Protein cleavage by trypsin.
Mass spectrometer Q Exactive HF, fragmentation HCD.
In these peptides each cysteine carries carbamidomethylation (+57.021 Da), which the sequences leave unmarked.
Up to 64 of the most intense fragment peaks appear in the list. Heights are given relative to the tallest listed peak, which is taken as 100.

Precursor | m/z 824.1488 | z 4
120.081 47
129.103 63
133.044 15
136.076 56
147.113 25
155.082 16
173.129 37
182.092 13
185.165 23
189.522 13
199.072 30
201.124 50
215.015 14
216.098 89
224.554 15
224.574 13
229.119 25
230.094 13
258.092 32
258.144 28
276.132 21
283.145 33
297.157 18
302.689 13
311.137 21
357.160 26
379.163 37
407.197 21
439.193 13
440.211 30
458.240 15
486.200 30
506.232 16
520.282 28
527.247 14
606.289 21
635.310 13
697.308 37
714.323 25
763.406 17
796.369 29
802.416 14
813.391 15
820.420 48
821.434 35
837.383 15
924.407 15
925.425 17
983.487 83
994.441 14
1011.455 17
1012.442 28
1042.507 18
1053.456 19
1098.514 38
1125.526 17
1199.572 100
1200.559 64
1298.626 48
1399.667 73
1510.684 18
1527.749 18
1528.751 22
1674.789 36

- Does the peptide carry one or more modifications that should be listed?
  None to report.

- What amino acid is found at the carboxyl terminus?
  Lysine, symbol K.

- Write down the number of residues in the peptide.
  Number of residues: 28.

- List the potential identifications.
  QAKEPCVESLVSQYFQTVTDYGKDLMEK
Estimated confidence: 0.99
Competing matches: none

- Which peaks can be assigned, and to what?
  y1+ +K = 147.113 | y3+ +ME = 407.197 | y4+ +L = 520.282 | y5+ +D = 635.310 | y6+ +K = 763.406 | y7+ +G = 820.420 | y8+ +Y = 983.487 | y9+ +D = 1098.514 | y10+ +T = 1199.572 | y11+ +V = 1298.626 | y12+ +T = 1399.667 | y13+ +Q = 1527.749 | y14+ +F = 1674.789 | b6+ = 714.323 | b7+ +V = 813.391 | b24+++ = 925.425 | y1-H2O+ = 129.103 | y2-H2O+ = 258.144 | y7-H2O+ = 802.416 | y13-NH3+ = 1510.684 | b2-H2O+ = 182.092 | b4-NH3+ = 440.211 | b6-NH3+ = 697.308 | b7-NH3+ = 796.369 | b8-H2O+ = 924.407 | b9-H2O+ = 1011.455 | b9-NH3+ = 1012.442 | b9-H2O++ = 506.232 | b10-NH3+ = 1125.526 | int(SL-CO) = 173.129 | int(SL) = 201.124 | int(SQ) = 216.098 | int(VE) = 229.119 | int(PC-CO) = 230.094 | int(PC) = 258.092 | int(FQ) = 276.132 | int(YF-CO) = 283.145 | int(YF) = 311.137 | int(PCV) = 357.160 | int(SQY) = 379.163 | int(EPCV) = 486.200 | imm(F) = 120.081 | imm(C(cam)) = 133.044 | imm(Y) = 136.076 | y13+ M+1 = 1528.751

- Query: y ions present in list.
  y1, y3, y4, y5, y6, y7, y8, y9, y10, y11, y12, y13 and y14.

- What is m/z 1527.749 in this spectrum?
  The ion observed at m/z 1527.749 is y13+. It represents the last 13 residues (QTVTDYGKDLMEK), charge 1+.

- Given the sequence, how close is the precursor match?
  The calculated m/z equals 824.1481; accordingly, the error equals +0.9 ppm.

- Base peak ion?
  That's y10+ at m/z 1199.572, in other words the last 10 residues (TDYGKDLMEK), charge 1+.